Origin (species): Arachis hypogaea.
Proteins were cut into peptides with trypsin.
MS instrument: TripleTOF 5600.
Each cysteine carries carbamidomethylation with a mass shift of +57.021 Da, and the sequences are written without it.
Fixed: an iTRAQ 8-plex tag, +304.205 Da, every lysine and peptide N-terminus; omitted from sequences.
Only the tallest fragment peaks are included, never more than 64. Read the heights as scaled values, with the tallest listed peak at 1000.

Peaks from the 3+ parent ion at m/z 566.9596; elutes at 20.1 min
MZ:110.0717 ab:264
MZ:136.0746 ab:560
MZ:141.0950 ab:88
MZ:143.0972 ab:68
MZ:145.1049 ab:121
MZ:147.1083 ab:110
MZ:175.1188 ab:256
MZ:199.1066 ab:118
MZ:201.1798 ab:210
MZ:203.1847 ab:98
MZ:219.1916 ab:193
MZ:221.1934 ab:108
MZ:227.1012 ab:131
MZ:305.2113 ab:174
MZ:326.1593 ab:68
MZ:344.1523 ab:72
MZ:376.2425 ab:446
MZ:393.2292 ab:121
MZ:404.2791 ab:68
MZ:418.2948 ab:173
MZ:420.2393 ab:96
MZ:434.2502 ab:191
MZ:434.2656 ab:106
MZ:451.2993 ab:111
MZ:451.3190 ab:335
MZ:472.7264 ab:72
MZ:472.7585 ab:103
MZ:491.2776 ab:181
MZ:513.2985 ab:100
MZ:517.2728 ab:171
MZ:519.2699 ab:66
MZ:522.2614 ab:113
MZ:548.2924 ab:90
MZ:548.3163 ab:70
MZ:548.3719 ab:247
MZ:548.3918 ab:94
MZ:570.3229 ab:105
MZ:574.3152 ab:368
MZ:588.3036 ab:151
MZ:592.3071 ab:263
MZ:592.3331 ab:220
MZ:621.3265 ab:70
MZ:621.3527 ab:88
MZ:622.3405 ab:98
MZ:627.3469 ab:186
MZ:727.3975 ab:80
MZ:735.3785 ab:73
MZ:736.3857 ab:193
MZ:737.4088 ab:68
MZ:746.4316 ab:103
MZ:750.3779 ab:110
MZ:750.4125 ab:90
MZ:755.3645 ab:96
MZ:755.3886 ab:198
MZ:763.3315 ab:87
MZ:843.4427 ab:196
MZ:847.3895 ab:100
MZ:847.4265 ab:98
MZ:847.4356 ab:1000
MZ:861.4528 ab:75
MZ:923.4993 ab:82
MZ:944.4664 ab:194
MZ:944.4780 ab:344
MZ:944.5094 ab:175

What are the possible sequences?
{"EGTYPPEVEAFR": "99%"}

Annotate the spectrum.
136.0746 imm. Y, 175.1188 y1, 305.2113 cleaved tag, 393.2292 y3, 434.2502 b1, 491.2776 b2, 522.2614 y4, 574.3152 b3-H2O, 592.3331 b3, 621.3265 y5, 727.3975 a4, 750.3779 y6, 755.3886 b4, 847.4265 y7, 944.4780 y8

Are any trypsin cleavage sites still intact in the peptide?
Zero.